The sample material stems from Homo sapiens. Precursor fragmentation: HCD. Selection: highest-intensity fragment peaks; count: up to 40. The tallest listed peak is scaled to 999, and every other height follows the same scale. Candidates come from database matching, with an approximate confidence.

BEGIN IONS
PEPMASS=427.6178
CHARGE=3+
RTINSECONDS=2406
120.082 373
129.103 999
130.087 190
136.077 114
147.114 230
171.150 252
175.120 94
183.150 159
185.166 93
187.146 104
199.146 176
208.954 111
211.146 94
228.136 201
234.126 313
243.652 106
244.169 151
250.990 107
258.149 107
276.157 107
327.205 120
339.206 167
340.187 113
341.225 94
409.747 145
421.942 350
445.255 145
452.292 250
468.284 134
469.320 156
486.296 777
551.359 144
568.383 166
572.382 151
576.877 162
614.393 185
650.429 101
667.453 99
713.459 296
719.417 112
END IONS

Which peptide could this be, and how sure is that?
KLNLVVKPLEK
ID confidence: 99%

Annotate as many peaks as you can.
y1 at 147.114; y2 at 276.157; y4 at 486.296; y4^2 at 243.652; y5 at 614.393; y6 at 713.459; y10^2 at 576.877; b4 at 469.320; b5 at 568.383; b6 at 667.453; y1-H2O at 129.103; y1-NH3 at 130.087; y2-H2O at 258.149; y4-H2O at 468.284; b3-NH3 at 339.206; b4-NH3 at 452.292; b5-NH3 at 551.359; b6-NH3 at 650.429; precursor-NH3^3 at 421.942; int(VV-CO) at 171.150; int(PL-CO) at 183.150; int(VV) at 199.146; int(PL) at 211.146; int(LN) at 228.136; int(NLV) at 327.205; int(PLE) at 340.187

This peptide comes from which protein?
Ubiquitin-like protein 4A (UBL4A, P11441), residues 66 to 76.

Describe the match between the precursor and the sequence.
+6.9 ppm, based on a calculated m/z of 427.6149.

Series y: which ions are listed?
y1, y2, y4, y5, y6 and y10.

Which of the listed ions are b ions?
b4, b5 and b6.